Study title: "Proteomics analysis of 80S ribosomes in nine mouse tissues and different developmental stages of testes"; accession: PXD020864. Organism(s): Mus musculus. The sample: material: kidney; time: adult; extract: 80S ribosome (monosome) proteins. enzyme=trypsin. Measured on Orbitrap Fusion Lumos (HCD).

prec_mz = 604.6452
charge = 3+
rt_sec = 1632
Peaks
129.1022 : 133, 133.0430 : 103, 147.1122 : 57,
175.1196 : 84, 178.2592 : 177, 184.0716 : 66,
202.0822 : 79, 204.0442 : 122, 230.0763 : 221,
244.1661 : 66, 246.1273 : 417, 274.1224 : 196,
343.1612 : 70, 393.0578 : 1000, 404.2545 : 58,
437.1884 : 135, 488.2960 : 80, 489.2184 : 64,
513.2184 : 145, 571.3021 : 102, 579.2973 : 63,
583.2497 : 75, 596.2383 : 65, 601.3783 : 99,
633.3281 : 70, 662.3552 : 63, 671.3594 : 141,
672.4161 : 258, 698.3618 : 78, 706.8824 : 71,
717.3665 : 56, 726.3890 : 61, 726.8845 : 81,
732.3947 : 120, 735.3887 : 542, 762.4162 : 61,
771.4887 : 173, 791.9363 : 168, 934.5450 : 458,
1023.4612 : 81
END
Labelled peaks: y(13)²⁺ 735.3887, b(2) 230.0763, y(14)²⁺ 791.9363, y(11)²⁺ 671.3594, y(1)-H2O 129.1022, y(9)²⁺ 571.3021, y(13)-NH3²⁺ 726.8845, a(2) 202.0822, y(12)-NH3²⁺ 698.3618, y(12)²⁺ 706.8824, b(3) 343.1612, y(11)-H2O²⁺ 662.3552, y(6) 762.4162, y(13)-H2O²⁺ 726.3890, y(3) 404.2545, y(1) 147.1122
Interpretation: NDIGATVHELSRDKEK
P(correct): 99%
Elemental formula: C75H126N24O28 | Share of listed intensity explained: 32% | Backbone bonds with an ion: 8 of 15 | Organism: Mus musculus | Order taken from the database: N1-D2, T6-V7, H8-L10, S11-D13, K14-E15